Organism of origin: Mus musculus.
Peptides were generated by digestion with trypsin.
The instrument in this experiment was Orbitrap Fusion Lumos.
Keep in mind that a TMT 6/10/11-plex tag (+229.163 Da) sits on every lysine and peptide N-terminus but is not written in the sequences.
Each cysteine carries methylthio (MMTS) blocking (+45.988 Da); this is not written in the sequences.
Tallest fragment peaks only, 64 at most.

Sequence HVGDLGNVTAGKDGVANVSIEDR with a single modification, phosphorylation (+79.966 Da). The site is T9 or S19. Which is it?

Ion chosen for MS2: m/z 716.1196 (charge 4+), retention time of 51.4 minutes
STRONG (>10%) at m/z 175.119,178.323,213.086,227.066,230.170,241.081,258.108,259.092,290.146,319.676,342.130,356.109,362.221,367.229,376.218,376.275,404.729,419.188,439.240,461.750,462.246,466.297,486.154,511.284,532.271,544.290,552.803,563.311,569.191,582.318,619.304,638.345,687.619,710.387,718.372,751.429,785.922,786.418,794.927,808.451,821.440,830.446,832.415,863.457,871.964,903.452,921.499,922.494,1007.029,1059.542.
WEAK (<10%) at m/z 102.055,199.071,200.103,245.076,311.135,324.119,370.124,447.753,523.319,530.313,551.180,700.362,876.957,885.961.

The observation of y5+ at 619.304, y13++ at 794.927 and y8+ at 903.452 is consistent with T9 and inconsistent with S19. Modification site T9, peptide HVGDLGNVT[+79.9663]AGKDGVANVSIEDR.

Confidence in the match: confident, 99%
Labelled peaks:
175.12 → y1+ +R
290.15 → y2+ +D
419.19 → y3+ +E
532.27 → y4+ +I
619.30 → y5+ +S
718.37 → y6+ +V
832.42 → y7+ +N
903.45 → y8+ +A
1059.54 → y10+ +GV
794.93 → y13++ +GKD
830.45 → y14++ +A
367.23 → b1+ +H
466.30 → b2+ +V
523.32 → b3+ +G
638.35 → b4+ +D
319.68 → b4++
751.43 → b5+ +L
376.22 → b5++
808.45 → b6+ +G
404.73 → b6++
922.49 → b7+ +N
461.75 → b7++
511.28 → b8++ +V
700.36 → y6-H2O+
785.92 → y13-H2O++
786.42 → y13-NH3++
821.44 → y14-H2O++
871.96 → y15-H3PO4++
921.50 → y16-H3PO4++
552.80 → b9-H3PO4++
227.07 → int(ED-H2O)
245.08 → int(ED)
530.31 → int(GKD)
102.06 → imm E
230.17 → tag ion